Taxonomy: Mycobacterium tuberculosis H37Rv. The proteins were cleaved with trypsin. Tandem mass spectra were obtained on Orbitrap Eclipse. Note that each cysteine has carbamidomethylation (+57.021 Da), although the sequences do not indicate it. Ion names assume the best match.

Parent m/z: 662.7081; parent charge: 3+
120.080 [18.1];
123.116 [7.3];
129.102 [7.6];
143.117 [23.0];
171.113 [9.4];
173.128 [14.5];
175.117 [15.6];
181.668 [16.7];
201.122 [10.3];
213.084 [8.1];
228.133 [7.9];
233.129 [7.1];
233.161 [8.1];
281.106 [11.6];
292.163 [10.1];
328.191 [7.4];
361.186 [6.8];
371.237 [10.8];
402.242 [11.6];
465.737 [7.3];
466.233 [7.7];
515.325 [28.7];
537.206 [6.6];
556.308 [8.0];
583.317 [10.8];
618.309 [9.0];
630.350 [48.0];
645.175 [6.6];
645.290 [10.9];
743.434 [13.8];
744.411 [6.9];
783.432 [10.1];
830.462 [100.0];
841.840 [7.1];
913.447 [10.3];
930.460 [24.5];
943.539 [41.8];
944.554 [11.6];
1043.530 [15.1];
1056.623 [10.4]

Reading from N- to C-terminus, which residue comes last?
Arginine, i.e. R.

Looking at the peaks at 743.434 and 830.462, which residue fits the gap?
The difference is 87.028, which corresponds to serine (S), residue mass 87.032.

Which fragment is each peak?
830.462 → y(7)
630.350 → y(5)
943.539 → y(8)
515.325 → y(4)
930.460 → b(9)
143.117 → a(2)
175.117 → y(1)
1043.530 → b(10)
173.128 → internal LS-CO
743.434 → y(6)
402.242 → y(3)
1056.623 → y(9)
201.122 → internal LS
913.447 → b(9)-NH3
783.432 → b(8)
171.113 → b(2)
556.308 → b(6)
228.133 → b(3)

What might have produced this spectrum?
AVGTNLVQM(ox)ILSIDLLNR (very high, 99%)

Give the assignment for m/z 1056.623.
The annotation at m/z 1056.623 is y(9), which stands for the last 9 residues (ILSIDLLNR), charge 1+.

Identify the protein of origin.
Acyl-AMP synthetase (fadD31, I6Y7V6), residues 217 to 234.

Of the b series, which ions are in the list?
b2, b3, b6, b8, b9 and b10.